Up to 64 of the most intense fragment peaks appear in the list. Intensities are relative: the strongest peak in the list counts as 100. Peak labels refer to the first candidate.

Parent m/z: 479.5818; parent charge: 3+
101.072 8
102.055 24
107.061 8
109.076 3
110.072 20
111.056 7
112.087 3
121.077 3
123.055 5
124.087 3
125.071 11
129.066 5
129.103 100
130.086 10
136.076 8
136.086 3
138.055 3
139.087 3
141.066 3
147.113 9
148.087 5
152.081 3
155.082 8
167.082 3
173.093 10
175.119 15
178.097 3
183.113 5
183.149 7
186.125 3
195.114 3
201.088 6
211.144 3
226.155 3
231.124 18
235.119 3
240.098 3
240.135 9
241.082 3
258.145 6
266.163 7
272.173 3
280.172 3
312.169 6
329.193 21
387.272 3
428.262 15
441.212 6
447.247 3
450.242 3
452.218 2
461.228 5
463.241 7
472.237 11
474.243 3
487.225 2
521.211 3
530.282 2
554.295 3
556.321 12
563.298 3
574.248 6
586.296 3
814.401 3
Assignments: 101.072 imm Q, 102.055 imm E, 110.072 imm H, 112.087 imm R-NH3, 125.071 b2-NH3²⁺, 175.119 y1, 266.163 b2, 272.173 y2, 312.169 b5²⁺, 329.193 y3, 428.262 y4, 441.212 b7²⁺, 487.225 internal PLM[+15.9949]E, 554.295 y10-CH4SO²⁺, 556.321 y5, 586.296 y10²⁺, 814.401 y7
Possible sequences:
#1 KHPLM[+15.9949]EEQVGPR [0.99]
PTMs: oxidation on M5
Molecular formula: C61H101N19O19S
Theoretical neutral mass: 1435.7242 Da
Mass error: -0.4 ppm
Explained intensity: 33%
Bond coverage: 7 of 11
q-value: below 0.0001
Source protein: Semaphorin-4C (SEMA4C, Q9C0C4)
Residues: 396-407
Residues whose order the peaks leave open: K1-H2, P3-M5

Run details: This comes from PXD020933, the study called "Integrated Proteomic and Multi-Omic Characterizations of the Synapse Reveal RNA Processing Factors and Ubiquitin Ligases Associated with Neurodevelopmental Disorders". The study's record names Homo sapiens and Mus musculus. Conditions of this sample: strain: hiPSC-derived induced neurons; material: induced neurons; time: 3 weeks; extract: postsynaptic density fraction. Digestion protease: trypsin. Spectra were acquired by HCD fragmentation; the instrument was Q Exactive.